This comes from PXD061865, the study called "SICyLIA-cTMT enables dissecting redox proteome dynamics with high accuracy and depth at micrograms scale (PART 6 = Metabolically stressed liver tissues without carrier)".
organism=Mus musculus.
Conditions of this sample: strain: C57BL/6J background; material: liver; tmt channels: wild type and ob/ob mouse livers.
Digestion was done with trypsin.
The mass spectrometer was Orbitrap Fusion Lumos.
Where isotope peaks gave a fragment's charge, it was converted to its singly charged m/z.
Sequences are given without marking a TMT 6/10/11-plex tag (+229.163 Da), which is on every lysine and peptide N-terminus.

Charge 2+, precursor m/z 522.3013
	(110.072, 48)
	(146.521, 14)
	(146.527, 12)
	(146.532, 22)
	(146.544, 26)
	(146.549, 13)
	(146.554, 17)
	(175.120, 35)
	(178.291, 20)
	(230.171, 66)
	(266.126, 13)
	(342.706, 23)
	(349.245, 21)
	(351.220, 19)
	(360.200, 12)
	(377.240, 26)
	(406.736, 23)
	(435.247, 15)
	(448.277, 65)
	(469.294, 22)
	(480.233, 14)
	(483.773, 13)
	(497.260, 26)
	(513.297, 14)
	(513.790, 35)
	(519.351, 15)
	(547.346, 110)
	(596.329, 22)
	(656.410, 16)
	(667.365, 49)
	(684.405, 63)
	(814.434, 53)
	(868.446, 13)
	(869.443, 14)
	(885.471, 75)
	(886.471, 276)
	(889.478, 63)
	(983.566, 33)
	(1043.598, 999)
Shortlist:
1) FAVHQGR - very strong
PTMs: only the fixed ones
Formula: C44[13C]4H75N14[15N]O11
Matched intensity: 70%
Bond coverage: 6 of 6
From protein: Fibronectin (Fn1, P11276)
Position in protein: 977-983
Peptide ends: one end was not made by the enzyme
Residues the ladder does not order: none
Annotated peaks:
175.120 y1
360.200 y3
497.260 y4
596.329 y5
667.365 y6
377.240 b1
448.277 b2
547.346 b3
684.405 b4
342.706 b4(2+)
406.736 b5(2+)
435.247 b6(2+)
480.233 y4-NH3
349.245 a1
519.351 a3
656.410 a4
513.297 parent-H2O(2+)
513.790 parent-NH3(2+)
1043.598 parent
110.072 Imm-H
230.171 cleaved tag